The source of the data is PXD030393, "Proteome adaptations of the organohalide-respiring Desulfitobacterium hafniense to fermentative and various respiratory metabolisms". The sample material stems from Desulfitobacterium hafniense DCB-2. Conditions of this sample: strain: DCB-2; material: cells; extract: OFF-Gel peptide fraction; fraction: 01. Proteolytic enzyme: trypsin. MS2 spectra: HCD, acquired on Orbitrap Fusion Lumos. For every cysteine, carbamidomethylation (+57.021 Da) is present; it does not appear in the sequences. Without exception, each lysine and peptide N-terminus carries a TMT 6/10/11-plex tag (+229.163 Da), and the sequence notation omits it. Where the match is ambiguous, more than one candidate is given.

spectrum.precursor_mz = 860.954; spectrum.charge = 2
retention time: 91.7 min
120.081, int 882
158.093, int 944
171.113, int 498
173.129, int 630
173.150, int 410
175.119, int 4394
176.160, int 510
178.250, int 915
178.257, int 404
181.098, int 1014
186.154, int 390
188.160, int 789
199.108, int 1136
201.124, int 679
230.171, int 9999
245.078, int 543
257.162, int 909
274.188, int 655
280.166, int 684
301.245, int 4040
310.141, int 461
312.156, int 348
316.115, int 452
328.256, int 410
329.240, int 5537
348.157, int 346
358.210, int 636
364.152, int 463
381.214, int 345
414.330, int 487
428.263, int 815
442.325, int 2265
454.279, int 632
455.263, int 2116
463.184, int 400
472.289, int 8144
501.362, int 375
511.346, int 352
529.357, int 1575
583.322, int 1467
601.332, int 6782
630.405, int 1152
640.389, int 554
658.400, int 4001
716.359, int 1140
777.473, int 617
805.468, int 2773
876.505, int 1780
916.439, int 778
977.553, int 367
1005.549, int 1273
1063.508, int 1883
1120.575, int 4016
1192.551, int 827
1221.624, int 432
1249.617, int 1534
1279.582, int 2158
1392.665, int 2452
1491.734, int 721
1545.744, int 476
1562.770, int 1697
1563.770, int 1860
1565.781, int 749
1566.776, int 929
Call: VLSEFAEDEPTVR, 0.99
PTMs: only the fixed ones | Chemical formula: C73[13C]4H122N17[15N]O26 | Theoretical neutral mass: 1719.8882 Da | Share of listed intensity explained: 87% | Bond coverage: 11 of 12 | Neutral mass: 1719.893 Da | Residues the ladder does not order: P10-T11
Identified fragments:
* 120.081 = Imm-F
* 158.093 = y1-NH3
* 171.113 = int. PT-CO
* 173.129 = int. LS-CO
* 175.119 = y1
* 181.098 = int. PT-H2O
* 199.108 = int. PT
* 201.124 = int. LS
* 230.171 = intact tag
* 245.078 = int. ED
* 257.162 = y2-NH3
* 274.188 = y2
* 301.245 = a1
* 316.115 = int. AED
* 329.240 = b1
* 348.157 = int. EFA
* 358.210 = y3-NH3
* 364.152 = int. SEF
* 414.330 = a2
* 442.325 = b2
* 454.279 = y4-H2O
* 455.263 = y4-NH3
* 463.184 = int. FAED
* 472.289 = y4
* 501.362 = a3
* 511.346 = b3-H2O
* 529.357 = b3
* 583.322 = y5-H2O
* 601.332 = y5
* 630.405 = a4
* 640.389 = b4-H2O
* 658.400 = b4
* 716.359 = y6
* 777.473 = a5
* 805.468 = b5
* 876.505 = b6
* 916.439 = y8
* 977.553 = a7
* 1005.549 = b7
* 1063.508 = y9
* 1120.575 = b8
* 1192.551 = y10
* 1221.624 = a9
* 1249.617 = b9
* 1279.582 = y11
* 1392.665 = y12